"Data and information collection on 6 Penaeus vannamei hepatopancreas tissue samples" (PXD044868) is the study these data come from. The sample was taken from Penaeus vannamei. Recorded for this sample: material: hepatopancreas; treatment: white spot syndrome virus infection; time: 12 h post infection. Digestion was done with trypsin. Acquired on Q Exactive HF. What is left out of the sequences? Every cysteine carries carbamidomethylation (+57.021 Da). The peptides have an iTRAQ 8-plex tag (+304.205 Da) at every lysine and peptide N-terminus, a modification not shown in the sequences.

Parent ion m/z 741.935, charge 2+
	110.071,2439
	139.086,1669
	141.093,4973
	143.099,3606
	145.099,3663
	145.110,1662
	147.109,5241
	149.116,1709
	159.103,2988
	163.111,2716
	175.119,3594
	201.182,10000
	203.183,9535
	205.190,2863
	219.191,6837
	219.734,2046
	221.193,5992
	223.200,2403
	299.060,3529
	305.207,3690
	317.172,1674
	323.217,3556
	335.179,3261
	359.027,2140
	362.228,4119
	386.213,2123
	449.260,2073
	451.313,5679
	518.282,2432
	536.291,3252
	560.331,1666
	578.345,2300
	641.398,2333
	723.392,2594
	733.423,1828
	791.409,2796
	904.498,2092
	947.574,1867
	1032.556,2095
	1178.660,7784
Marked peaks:
305.21  whole tag
362.23  b1
449.26  b2
451.31  y1
518.28  b3-H2O
536.29  b3
733.42  precursor-NH3^2
791.41  b6
904.50  b7
947.57  y6
1032.56  b8
Shortlist:
1) GSSPSALQK, probability 99%
Mods: only the fixed ones; Calculated monoisotopic mass: 1481.8663 Da; Explained intensity: 23%; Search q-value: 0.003; Measured neutral mass: 1481.855 Da; Peptide ends: one end was not made by the enzyme